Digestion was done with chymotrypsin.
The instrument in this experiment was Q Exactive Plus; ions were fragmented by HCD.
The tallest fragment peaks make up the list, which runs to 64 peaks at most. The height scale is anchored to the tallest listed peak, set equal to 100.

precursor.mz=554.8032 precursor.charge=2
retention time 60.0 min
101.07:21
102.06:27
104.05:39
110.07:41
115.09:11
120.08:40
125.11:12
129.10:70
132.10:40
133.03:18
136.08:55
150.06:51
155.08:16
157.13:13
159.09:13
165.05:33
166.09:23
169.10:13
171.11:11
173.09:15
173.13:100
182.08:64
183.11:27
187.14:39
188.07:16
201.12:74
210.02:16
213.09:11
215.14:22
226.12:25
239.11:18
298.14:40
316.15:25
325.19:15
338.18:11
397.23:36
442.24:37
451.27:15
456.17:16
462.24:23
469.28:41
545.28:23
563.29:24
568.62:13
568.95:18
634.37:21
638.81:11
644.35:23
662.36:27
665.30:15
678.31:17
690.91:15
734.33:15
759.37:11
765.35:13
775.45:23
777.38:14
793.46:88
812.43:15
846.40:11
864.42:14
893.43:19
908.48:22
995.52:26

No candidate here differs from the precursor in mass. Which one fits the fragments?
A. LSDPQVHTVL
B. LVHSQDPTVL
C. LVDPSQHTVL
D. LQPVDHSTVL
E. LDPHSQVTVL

Choice A (LSDPQVHTVL). Ion matches (b and y): 9 for A, 4 for B, 4 for C, 3 for D and 3 for E.

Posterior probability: 99%
Ion assignments: y1 132.10, y4 469.28, y7 793.46, y7++ 397.23, y8 908.48, y9 995.52, b2 201.12, b3 316.15, b7 777.38, y4-H2O 451.27, y7-H2O 775.45, b2-H2O 183.11, b3-H2O 298.14, b7-H2O 759.37, a2 173.13, internal PQV 325.19, internal VHT 338.18, internal PQVH 462.24, internal PQVHT 563.29, internal PQVHTV 662.36, imm Q 101.07, imm H 110.07